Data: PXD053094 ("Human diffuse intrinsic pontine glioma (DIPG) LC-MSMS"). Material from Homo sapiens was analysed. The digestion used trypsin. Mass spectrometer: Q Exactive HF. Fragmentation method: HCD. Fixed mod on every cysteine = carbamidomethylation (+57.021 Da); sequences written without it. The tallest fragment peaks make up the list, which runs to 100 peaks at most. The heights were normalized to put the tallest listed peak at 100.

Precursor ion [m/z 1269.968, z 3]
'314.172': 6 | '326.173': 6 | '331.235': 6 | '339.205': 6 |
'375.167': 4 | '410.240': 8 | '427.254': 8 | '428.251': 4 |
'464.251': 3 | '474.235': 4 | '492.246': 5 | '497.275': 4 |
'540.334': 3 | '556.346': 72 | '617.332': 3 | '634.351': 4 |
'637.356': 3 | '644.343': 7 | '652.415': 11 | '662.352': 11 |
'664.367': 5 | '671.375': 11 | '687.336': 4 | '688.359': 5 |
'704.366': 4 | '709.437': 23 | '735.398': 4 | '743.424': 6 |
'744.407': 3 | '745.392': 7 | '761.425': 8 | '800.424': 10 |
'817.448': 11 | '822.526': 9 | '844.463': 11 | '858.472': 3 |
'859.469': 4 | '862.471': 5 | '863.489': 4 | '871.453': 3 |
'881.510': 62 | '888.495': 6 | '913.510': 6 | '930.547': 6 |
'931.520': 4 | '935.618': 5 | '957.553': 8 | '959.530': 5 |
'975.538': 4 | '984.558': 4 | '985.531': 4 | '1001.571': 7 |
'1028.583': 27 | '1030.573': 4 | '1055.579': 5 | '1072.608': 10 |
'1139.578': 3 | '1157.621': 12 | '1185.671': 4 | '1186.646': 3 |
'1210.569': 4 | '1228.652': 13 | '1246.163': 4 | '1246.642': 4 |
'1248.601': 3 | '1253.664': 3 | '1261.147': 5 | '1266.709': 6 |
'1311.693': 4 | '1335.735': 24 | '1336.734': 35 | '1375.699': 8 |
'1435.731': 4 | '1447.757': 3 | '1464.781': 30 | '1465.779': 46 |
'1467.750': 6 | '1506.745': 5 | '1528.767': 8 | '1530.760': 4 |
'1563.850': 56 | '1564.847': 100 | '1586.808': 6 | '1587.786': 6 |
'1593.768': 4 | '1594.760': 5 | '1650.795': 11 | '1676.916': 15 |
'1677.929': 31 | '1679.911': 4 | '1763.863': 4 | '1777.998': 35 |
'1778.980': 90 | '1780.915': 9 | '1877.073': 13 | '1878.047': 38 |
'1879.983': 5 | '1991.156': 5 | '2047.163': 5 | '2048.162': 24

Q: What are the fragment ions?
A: {"y3": 331.235, "y5": 556.346, "y6": 671.375, "y8": 881.510, "y9": 1028.583, "y10": 1157.621, "y11": 1228.652, "y12": 1375.699, "y12^2+": 688.359, "y13": 1506.745, "y14": 1593.768, "y15": 1650.795, "y16": 1763.863, "b3": 314.172, "b4": 427.254, "b5": 540.334, "b7": 817.448, "b9": 1001.571, "b10": 1072.608, "b15": 1586.808, "y12-CH4SO": 1311.693, "b6-NH3": 637.356, "b7-NH3": 800.424, "b8-NH3": 913.510, "b10-NH3": 1055.579, "int PLD": 326.173, "int PQL": 339.205, "int PQLA": 410.240, "int PLDPQL": 664.367, "y14 13C": 1594.760}

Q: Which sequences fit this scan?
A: ALELLNYLAALNDDGDLTELGSMM(ox)AEFPLDPQLAK
Conf.: very high

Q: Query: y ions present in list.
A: y3, y5, y6, y8, y9, y10, y11, y12, y13, y14, y15 and y16.

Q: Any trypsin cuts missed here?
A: No.